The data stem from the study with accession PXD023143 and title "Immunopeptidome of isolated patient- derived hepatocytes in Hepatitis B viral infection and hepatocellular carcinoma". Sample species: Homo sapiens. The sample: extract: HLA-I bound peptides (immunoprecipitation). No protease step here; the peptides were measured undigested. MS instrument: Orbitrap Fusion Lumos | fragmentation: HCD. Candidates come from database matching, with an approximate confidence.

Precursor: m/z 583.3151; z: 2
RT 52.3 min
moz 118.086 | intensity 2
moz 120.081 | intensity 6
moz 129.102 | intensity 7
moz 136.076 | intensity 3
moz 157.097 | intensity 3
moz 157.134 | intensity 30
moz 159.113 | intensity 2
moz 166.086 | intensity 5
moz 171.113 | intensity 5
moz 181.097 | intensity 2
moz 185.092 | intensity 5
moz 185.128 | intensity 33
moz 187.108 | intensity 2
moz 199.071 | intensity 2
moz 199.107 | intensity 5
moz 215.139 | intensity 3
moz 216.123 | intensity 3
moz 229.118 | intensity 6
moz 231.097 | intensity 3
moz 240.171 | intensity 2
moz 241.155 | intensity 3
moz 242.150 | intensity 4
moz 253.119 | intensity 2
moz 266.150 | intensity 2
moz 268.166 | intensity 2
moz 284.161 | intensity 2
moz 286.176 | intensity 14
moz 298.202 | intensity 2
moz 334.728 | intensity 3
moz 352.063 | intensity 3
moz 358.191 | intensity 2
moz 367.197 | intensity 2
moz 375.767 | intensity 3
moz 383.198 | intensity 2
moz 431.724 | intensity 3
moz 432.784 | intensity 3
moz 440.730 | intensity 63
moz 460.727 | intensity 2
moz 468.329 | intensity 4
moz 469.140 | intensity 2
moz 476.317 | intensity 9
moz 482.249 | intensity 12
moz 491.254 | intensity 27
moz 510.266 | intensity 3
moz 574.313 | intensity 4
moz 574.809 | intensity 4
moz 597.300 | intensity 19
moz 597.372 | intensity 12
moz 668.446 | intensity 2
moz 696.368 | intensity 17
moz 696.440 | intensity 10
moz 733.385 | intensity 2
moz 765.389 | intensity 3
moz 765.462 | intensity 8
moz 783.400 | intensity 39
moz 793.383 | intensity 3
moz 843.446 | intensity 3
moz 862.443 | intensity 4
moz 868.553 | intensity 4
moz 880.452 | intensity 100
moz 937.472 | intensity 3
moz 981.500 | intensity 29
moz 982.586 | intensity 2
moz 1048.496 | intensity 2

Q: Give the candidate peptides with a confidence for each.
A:
1) AITPSVSRTSF [99%]

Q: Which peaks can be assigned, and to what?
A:
mz,ion
166.09,y1
253.12,y2
510.27,y4
597.30,y5
696.37,y6
783.40,y7
880.45,y8
440.73,y8^2+
981.50,y9
491.25,y9^2+
185.13,b2
286.18,b3
765.39,y7-H2O
383.20,y7-H2O^2+
862.44,y8-H2O
431.72,y8-H2O^2+
482.25,y9-H2O^2+
268.17,b3-H2O
157.13,a2
574.31,precursor-H2O^2+
157.10,internal PS-CO
159.11,internal SV-CO
171.11,internal TP-CO
181.10,internal TP-H2O
185.09,internal PS
187.11,internal SV
199.11,internal TP
215.14,internal IT
266.15,internal PSV-H2O
284.16,internal PSV
120.08,Imm-F